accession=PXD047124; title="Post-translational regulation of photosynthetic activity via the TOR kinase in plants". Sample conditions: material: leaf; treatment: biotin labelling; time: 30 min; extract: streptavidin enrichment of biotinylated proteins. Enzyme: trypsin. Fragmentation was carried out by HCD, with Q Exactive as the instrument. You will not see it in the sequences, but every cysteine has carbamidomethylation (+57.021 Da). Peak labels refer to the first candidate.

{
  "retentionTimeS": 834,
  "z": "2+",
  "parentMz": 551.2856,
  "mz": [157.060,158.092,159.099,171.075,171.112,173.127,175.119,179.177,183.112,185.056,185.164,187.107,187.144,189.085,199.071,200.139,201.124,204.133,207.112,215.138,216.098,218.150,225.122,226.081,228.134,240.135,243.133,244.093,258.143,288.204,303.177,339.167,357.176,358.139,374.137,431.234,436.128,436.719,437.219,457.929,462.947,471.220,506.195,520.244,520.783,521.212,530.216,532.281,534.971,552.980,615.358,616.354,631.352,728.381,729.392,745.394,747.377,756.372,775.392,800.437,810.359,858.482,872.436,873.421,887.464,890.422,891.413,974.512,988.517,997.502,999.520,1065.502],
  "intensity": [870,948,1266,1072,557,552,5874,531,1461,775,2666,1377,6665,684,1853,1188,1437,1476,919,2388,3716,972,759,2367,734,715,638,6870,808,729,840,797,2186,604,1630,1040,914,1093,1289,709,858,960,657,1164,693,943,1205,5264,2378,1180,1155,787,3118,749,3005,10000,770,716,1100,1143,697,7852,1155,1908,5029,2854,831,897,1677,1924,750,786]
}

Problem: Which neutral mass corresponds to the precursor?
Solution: By the relation M = (m/z − 1.00728) × 2, M is 1100.557 Da.

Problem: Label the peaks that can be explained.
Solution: y1 (175.119); y2 (303.177); y4 (532.281); y5 (631.352); y6 (745.394); y7 (858.482); b2 (244.093); b3 (357.176); b4 (471.220); y1-NH3 (158.092); b2-H2O (226.081); b3-H2O (339.167); a2 (216.098); NI-CO internal (200.139); NI internal (228.134)

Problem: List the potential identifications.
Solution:
1. ENINVQTQR (confidence 0.98)

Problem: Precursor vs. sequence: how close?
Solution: Error in ppm: -0.7 (calculated m/z 551.2860).

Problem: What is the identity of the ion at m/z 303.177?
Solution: m/z 303.177, ion y2, the last 2 residues (QR), charge 1+.

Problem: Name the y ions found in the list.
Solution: y1, y2, y4, y5, y6 and y7.